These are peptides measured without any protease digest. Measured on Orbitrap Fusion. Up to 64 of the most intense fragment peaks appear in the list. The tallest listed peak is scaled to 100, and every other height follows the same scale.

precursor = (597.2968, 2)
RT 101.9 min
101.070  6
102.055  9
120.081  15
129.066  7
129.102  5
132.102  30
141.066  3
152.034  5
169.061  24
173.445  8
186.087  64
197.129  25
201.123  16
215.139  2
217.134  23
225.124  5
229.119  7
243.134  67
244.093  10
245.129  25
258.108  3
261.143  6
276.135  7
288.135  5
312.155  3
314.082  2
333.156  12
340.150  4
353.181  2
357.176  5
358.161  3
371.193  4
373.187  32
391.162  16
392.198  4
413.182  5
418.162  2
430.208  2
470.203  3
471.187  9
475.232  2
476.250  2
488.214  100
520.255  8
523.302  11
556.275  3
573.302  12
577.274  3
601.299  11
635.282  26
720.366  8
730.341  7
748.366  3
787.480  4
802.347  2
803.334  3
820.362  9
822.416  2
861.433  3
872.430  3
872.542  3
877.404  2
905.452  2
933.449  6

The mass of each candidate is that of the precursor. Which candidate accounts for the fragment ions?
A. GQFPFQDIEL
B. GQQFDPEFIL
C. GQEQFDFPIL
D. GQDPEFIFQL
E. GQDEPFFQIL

GQFPFQDIEL, listed as A.

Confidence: 99%
What each peak is: 488.21 is internal PFQD; 243.13 is y2-H2O; 186.09 is b2; 373.19 is internal QFP; 132.10 is y1; 169.06 is b2-NH3; 391.16 is internal FQD; 120.08 is Imm-F; 333.16 is b3; 601.30 is internal PFQDI; 820.36 is b7; 102.06 is Imm-E; 520.26 is internal QFPF; 730.34 is internal PFQDIE; 261.14 is y2; 101.07 is Imm-Q; 933.45 is b8; 357.18 is internal QDI; 413.18 is b4-NH3; 392.20 is internal FPF; 340.15 is internal DIE-H2O; 803.33 is b7-NH3; 358.16 is internal DIE; 861.43 is y7; 577.27 is b5; 905.45 is a8; 430.21 is b4; 802.35 is b7-H2O